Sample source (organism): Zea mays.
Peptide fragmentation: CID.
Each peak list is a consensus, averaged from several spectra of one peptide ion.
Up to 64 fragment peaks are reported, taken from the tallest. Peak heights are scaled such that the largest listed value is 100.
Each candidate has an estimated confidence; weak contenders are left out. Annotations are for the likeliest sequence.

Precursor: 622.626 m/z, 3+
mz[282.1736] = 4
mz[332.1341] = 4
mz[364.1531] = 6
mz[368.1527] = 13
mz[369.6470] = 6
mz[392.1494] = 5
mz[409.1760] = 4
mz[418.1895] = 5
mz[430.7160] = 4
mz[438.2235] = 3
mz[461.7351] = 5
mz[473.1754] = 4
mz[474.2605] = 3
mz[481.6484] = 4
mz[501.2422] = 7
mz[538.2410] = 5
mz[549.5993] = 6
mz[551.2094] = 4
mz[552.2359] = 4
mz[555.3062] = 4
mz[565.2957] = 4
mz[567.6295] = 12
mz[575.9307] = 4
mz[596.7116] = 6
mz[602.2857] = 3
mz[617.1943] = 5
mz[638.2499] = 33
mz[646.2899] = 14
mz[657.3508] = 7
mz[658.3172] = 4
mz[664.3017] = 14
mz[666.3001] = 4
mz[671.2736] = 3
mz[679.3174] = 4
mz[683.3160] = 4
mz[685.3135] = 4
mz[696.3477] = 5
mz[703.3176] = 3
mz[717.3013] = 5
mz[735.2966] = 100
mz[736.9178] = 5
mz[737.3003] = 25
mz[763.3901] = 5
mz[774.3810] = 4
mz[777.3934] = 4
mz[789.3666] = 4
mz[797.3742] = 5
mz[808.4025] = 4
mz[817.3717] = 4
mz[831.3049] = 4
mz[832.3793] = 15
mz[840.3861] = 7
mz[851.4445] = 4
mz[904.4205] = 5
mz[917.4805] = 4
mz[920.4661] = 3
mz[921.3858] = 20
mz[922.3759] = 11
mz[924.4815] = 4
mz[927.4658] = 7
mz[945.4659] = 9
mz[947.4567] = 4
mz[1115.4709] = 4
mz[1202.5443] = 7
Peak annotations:
551.2094,y4+
638.2499,y5+ +S
735.2966,y6+ +P
368.1527,y6++
921.3858,y7+ +W
1202.5443,y10+ +PAL
683.3160,y11++ +Y
501.2422,b5+
664.3017,b6+ +Y
832.3793,b8+ +PA
945.4659,b9+ +L
717.3013,y6-H2O+
703.3176,y12-NH3++
646.2899,b6-H2O+
927.4658,b9-H2O+
917.4805,a9+
282.1736,PAL internal
922.3759,y7+ 13C
Putative peptide: SWGIGYPALWPSESC(cam)R
Posterior probability: 0.90
Not ruled out: nothing close
PTMs: carbamidomethylation on C15; Molecular formula: C85H120N22O24S